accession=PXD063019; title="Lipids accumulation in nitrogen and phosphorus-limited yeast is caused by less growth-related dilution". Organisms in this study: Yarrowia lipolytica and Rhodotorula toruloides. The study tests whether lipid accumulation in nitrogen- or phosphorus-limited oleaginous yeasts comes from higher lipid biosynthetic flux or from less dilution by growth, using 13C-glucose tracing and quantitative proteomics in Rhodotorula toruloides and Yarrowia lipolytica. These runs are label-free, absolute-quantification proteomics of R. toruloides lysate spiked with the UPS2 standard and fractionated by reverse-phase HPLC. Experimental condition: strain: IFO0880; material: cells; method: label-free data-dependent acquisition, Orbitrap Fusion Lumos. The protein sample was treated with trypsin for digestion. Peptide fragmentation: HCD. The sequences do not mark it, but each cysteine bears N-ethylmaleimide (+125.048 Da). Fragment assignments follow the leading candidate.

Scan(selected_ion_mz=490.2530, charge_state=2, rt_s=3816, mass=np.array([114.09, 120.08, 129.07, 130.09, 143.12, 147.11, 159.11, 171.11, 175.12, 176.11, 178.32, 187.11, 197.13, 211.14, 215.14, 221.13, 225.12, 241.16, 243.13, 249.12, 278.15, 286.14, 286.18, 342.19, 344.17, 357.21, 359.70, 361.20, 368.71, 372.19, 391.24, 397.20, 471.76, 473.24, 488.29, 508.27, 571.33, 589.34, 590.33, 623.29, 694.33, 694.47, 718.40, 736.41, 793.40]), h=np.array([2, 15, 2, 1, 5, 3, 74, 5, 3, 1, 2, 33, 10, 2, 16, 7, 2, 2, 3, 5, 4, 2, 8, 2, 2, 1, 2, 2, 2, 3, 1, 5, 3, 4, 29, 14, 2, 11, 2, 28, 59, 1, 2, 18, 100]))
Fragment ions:
ion	m/z
y1	175.12
y2	361.20
y3	508.27
y4	623.29
y5	694.33
y6	793.40
y6++	397.20
b2	187.11
b3	286.18
b4	357.21
y2-NH3	344.17
a2	159.11
VA-CO internal	143.12
VA internal	171.11
VAD internal	286.14
immonium F	120.08
Ranked matches:
* SVVADFWR | 99%
Modifications: none; Formula: C46H66N12O12; Calculated monoisotopic mass: 978.4923 Da; Precursor error: -0.9 ppm; Bond coverage: 6 of 7; Measured neutral mass: 978.491 Da; Stretches of unproven order: S1-V2